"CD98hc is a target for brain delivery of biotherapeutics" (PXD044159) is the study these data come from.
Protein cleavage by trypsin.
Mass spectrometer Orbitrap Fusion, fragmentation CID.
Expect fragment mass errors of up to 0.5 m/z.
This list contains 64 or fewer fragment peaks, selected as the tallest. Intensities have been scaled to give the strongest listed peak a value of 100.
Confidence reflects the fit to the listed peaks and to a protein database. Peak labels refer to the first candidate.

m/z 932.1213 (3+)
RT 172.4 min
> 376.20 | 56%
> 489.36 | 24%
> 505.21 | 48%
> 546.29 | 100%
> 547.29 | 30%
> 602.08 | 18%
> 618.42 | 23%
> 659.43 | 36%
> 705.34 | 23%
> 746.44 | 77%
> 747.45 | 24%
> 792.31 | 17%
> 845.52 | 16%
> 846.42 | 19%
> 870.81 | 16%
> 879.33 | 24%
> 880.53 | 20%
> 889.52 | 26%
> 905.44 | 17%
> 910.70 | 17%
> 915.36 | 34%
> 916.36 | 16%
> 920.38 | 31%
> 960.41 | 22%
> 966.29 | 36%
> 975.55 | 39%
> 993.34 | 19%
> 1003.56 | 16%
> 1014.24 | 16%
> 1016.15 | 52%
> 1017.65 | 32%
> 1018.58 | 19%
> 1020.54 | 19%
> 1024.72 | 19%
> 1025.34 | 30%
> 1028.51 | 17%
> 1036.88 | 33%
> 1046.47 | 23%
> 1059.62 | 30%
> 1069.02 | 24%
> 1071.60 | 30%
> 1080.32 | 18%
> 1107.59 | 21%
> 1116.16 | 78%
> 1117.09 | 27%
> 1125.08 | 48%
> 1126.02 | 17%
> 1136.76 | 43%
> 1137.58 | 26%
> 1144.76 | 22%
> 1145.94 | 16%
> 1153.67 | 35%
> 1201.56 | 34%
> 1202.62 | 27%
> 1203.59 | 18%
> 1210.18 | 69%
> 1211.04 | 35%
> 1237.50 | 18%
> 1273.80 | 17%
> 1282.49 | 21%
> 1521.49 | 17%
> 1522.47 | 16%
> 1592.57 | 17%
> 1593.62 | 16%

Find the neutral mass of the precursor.
Applying (m/z − 1.00728) × 3 yields 2793.342 Da.

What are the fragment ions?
[(376.20, "y1 +K(+229.16)"), (489.36, "y2 +I"), (546.29, "y3 +G"), (659.43, "y4 +I"), (746.44, "y5 +S"), (845.52, "y6 +V"), (960.41, "y7 +D"), (1017.65, "y8 +G"), (1202.62, "y10 +GQ"), (602.08, "y10^2+"), (1273.80, "y11 +A"), (846.42, "b7"), (1046.47, "b9 +TV"), (1521.49, "b13"), (1592.57, "b14 +A"), (889.52, "b16^2+ +GQ"), (1025.34, "b19^2+ +GDV"), (1125.08, "b21^2+ +SI"), (1153.67, "b22^2+ +G"), (1210.18, "b23^2+ +I"), (1028.51, "b9-H2O"), (1059.62, "b20-H2O^2+"), (1116.16, "b21-H2O^2+"), (547.29, "y3 isotope"), (747.45, "y5 isotope"), (1018.58, "y8 isotope"), (1203.59, "y10 isotope"), (1522.47, "b13 isotope"), (1593.62, "b14 isotope")]

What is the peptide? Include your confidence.
AHEPTYFTVDC(+57.02)AEAGQGDVSIGIK(+229.16)
How sure: almost certain
Not ruled out: n/a

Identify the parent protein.
Filamin-A (FLNA, P21333), residues 786 to 809.